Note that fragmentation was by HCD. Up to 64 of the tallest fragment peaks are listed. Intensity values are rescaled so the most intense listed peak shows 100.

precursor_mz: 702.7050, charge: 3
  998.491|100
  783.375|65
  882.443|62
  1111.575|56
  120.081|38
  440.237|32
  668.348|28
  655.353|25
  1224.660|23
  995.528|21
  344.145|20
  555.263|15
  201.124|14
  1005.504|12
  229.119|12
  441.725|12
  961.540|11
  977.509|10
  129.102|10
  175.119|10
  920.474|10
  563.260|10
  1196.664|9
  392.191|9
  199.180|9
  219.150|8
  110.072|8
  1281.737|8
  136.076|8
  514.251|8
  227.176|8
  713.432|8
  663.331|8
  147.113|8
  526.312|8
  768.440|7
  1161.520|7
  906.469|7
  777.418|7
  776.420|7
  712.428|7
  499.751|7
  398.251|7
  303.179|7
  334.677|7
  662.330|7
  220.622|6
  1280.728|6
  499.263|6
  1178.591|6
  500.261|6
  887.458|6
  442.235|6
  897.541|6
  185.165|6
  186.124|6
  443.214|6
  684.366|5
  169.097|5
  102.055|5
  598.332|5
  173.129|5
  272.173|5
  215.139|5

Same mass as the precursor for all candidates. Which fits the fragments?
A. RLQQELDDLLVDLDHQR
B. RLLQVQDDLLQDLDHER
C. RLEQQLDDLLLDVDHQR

Candidate A. Count of matched b and y ions: 22 for A, 1 for B and 16 for C.

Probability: 99%
Interpreted peaks:
m/z 102.055: E immonium
m/z 110.072: H immonium
m/z 175.119: y1
m/z 199.180: int LL-CO
m/z 201.124: int LD-CO
m/z 220.622: y3++
m/z 227.176: int LL
m/z 229.119: int LD
m/z 303.179: y2
m/z 334.677: y5++
m/z 344.145: int LDD
m/z 392.191: y6++
m/z 398.251: b3
m/z 440.237: y3
m/z 441.725: y7++
m/z 442.235: b7++
m/z 443.214: int VDLD
m/z 499.751: b8++
m/z 526.312: b4
m/z 555.263: y4
m/z 655.353: b5
m/z 668.348: y5
m/z 768.440: b6
m/z 776.420: b13++
m/z 783.375: y6
m/z 882.443: y7
m/z 977.509: y8-H2O
m/z 995.528: y8
m/z 998.491: b8
m/z 1111.575: b9
m/z 1196.664: a10
m/z 1224.660: b10